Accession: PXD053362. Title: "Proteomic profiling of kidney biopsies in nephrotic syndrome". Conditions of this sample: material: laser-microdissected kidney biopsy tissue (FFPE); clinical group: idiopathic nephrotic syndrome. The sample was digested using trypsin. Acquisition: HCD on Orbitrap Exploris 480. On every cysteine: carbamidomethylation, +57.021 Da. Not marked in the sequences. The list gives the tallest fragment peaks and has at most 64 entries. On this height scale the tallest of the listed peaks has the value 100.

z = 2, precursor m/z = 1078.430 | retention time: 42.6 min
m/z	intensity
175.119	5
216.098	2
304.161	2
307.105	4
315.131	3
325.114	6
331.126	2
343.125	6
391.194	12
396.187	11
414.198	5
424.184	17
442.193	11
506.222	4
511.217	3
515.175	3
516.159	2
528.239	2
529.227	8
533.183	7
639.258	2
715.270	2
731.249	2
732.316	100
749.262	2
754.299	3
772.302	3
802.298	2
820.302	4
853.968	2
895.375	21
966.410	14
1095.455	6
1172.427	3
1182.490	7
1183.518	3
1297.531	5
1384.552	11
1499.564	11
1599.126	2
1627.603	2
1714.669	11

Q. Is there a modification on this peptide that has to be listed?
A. Yes. Modification(s): cyclisation to pyroglutamate on the N-terminus.

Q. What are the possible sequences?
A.
* [-17.0265]-QGSSVSQDSDSEAYPEDSER 99%

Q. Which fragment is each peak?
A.
  732.316 y6
  895.375 y7
  424.184 b5-H2O
  966.410 y8
  391.194 y3
  1384.552 y12
  1499.564 y13
  1714.669 y15
  442.193 b5
  529.227 b6
  1182.490 y10
  325.114 b4-H2O
  1095.455 y9
  343.125 b4
  414.198 a5
  175.119 y1
  1297.531 y11
  506.222 y4
  511.217 b6-H2O
  315.131 a4
  772.302 b8
  754.299 b8-H2O
  1172.427 b12-H2O
  331.126 int(SQD)
  304.161 y2
  216.098 int(SQ)

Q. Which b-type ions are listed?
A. b4, b5, b6 and b8.

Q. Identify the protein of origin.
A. Filaggrin (FLG, P20930), residues 3859 to 3878.

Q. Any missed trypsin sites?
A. Zero.